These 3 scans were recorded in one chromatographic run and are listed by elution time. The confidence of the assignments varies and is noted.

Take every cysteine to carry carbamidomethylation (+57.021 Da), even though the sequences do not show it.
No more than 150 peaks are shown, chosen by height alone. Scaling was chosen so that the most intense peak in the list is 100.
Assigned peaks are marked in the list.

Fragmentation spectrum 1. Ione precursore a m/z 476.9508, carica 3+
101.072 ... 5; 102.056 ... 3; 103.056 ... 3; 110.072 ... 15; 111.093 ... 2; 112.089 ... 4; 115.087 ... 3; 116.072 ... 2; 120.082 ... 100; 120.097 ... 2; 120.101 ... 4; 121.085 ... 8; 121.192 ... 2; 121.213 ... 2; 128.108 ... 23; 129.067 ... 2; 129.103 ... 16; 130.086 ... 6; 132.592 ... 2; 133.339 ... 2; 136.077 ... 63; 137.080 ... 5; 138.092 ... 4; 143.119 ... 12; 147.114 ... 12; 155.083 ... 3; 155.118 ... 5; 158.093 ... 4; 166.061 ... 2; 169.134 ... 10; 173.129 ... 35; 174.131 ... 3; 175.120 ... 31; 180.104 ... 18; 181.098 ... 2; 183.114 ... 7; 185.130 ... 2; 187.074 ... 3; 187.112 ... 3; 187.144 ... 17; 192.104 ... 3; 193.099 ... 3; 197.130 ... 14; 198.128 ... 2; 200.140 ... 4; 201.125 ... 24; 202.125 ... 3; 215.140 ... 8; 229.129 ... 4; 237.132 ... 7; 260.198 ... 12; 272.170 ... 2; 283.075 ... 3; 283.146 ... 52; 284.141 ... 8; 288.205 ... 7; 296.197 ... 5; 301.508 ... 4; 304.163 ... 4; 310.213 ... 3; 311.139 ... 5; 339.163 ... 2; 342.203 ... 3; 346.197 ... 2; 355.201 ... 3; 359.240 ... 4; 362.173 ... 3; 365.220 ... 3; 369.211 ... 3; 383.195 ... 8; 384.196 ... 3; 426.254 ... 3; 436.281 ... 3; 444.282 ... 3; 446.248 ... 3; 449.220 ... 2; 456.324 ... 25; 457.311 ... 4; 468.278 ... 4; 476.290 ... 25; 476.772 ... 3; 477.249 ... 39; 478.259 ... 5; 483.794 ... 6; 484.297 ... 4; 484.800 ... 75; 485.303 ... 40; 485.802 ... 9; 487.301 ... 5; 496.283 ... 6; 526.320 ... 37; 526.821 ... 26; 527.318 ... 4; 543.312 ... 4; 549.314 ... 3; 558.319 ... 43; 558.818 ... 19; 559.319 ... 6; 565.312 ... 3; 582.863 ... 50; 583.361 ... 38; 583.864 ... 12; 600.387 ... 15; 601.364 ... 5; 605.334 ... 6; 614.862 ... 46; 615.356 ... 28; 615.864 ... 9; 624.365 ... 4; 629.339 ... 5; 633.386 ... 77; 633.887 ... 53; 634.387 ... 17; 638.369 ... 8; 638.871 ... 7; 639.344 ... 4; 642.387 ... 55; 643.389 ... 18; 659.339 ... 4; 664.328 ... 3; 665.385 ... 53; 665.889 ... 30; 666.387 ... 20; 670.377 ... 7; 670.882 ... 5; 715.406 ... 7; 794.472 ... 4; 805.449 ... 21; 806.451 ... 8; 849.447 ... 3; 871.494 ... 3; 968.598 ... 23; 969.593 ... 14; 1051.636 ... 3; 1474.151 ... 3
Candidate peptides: no peptide assigned
Precursor neutral mass: 1427.831 Da

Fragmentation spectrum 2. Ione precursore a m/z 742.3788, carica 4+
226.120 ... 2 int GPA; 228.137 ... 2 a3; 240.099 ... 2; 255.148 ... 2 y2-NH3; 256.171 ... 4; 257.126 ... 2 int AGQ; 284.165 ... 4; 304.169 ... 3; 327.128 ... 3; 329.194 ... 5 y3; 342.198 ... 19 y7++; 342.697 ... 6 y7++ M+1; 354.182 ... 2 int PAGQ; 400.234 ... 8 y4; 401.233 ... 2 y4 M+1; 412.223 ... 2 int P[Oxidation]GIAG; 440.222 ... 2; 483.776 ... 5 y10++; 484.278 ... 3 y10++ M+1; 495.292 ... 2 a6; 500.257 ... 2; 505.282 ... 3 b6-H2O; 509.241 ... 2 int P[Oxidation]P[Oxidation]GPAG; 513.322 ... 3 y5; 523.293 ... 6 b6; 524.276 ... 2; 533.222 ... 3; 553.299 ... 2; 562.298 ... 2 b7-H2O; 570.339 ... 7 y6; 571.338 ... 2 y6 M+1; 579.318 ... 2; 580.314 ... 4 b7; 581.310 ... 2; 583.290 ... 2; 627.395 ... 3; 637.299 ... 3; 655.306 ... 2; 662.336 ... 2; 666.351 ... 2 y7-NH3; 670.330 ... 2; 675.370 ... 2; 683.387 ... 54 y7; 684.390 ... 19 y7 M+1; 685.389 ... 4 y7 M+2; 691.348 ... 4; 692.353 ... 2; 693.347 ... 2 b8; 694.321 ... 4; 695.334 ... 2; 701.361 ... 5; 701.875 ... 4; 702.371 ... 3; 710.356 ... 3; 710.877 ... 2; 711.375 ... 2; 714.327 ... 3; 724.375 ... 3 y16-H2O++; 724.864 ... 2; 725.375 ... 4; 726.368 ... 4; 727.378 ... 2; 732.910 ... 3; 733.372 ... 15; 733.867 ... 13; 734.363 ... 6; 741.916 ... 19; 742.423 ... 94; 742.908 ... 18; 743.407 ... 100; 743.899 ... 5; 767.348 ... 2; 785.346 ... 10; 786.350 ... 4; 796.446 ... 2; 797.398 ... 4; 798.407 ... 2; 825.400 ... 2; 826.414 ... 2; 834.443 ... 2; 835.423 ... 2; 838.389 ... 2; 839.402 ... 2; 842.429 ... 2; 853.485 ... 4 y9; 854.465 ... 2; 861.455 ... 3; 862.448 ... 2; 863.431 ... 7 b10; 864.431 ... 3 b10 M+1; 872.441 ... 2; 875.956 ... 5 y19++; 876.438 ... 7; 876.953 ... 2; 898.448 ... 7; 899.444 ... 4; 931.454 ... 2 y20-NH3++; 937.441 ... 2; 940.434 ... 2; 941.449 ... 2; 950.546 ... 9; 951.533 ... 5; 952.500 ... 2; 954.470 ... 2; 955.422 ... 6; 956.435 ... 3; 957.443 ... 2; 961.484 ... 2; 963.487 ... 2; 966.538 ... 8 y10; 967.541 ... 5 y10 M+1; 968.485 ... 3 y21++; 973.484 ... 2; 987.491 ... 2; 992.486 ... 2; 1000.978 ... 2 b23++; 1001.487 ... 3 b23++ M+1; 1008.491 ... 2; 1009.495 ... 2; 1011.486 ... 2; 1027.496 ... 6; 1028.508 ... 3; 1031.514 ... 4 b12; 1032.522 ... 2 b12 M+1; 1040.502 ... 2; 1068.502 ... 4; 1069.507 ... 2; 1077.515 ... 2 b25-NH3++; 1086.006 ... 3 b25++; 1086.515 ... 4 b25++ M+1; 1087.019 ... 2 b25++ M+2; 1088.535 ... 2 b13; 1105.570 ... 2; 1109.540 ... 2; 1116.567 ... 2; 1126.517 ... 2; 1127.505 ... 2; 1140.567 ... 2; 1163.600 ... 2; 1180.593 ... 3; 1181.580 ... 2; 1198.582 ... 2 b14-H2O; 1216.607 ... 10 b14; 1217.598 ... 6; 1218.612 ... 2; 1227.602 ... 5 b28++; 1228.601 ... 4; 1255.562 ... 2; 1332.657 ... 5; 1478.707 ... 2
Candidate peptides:
- GPTGPIGP[Oxidation]P[Oxidation]GPAGQP[Oxidation]GDKGEGGAP[Oxidation]GLP[Oxidation]GIAGPR 0.35
- GPTGPIGPP[Oxidation]GP[Oxidation]AGQP[Oxidation]GDKGEGGAP[Oxidation]GLP[Oxidation]GIAGPR 0.05
- another sequence or form 0.60
The site of the modification is ambiguous.
Precursor neutral mass: 2965.486 Da

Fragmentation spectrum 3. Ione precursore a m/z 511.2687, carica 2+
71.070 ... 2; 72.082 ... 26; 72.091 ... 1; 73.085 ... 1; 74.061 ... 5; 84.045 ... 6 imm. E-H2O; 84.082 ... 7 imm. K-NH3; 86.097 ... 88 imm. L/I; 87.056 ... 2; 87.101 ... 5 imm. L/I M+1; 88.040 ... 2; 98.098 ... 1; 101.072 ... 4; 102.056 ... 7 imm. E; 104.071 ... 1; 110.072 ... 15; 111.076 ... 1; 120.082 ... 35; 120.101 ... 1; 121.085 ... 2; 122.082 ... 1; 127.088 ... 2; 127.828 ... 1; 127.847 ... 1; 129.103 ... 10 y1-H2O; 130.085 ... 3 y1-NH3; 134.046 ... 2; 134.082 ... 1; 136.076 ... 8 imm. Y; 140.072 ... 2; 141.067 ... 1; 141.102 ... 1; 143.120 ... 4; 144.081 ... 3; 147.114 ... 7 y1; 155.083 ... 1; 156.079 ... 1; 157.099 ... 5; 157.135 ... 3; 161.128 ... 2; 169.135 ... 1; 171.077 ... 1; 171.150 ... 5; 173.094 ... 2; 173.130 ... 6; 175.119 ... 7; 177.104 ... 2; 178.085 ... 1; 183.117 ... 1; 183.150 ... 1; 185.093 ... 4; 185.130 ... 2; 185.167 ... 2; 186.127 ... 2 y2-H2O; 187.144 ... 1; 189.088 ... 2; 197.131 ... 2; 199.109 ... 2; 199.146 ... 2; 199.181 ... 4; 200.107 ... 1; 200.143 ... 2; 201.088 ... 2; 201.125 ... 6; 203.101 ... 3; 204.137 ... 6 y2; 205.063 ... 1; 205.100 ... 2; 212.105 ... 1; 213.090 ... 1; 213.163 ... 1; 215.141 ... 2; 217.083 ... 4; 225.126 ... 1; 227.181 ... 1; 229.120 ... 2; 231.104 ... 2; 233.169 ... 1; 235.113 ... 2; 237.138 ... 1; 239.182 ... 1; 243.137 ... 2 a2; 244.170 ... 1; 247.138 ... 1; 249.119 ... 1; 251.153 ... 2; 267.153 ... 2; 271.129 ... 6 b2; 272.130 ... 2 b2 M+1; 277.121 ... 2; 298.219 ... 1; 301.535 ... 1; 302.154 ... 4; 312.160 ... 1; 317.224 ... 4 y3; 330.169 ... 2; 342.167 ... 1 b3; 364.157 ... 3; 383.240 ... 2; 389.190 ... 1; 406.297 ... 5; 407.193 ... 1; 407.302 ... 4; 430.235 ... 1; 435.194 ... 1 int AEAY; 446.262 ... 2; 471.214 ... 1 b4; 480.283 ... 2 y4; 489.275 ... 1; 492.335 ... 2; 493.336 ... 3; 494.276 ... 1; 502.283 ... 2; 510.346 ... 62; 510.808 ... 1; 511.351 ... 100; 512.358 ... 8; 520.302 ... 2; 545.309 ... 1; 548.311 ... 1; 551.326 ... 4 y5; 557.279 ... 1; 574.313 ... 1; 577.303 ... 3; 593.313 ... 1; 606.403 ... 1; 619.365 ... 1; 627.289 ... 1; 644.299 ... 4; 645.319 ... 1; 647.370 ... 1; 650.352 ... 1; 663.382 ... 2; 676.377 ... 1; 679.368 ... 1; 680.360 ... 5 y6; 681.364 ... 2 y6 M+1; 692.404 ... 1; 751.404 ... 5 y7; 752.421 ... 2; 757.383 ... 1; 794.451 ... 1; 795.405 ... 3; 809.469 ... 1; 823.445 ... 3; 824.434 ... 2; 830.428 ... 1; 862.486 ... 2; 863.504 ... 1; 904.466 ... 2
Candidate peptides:
- [Formyl]-EIAEAYLGK 0.70
- another sequence or form 0.30
Precursor neutral mass: 1020.523 Da

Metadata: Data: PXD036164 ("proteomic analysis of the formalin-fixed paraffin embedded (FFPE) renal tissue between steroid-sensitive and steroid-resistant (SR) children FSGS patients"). Derived from Homo sapiens. The sample: material: kidney biopsy, formalin-fixed paraffin-embedded; clinical group: focal segmental glomerulosclerosis (children). Enzyme: trypsin. Setup: Q Exactive HF, HCD.